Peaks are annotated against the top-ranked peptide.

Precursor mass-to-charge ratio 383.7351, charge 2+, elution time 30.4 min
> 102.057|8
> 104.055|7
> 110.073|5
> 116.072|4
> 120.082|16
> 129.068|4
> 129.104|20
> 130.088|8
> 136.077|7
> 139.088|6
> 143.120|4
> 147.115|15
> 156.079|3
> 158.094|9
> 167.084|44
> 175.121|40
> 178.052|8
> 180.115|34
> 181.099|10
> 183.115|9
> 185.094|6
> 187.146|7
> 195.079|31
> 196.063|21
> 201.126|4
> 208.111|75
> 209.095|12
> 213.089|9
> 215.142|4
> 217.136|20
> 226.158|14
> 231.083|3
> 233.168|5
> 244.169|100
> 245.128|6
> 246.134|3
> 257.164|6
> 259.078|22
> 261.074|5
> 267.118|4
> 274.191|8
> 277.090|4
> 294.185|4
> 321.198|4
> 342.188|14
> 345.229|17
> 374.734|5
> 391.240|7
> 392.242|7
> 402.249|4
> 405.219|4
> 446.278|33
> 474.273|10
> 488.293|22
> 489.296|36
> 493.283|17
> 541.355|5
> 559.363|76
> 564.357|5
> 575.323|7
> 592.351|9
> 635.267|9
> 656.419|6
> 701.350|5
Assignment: no peptide assigned
Precursor neutral mass: 765.456 Da

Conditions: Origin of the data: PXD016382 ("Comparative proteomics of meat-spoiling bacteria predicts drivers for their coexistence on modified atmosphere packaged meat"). Conditions of this sample: material: bacterial cells; medium: meat simulation medium; time: exponential growth phase. The protease here was trypsin. Note that the data were acquired on Q Exactive HF-X with HCD fragmentation.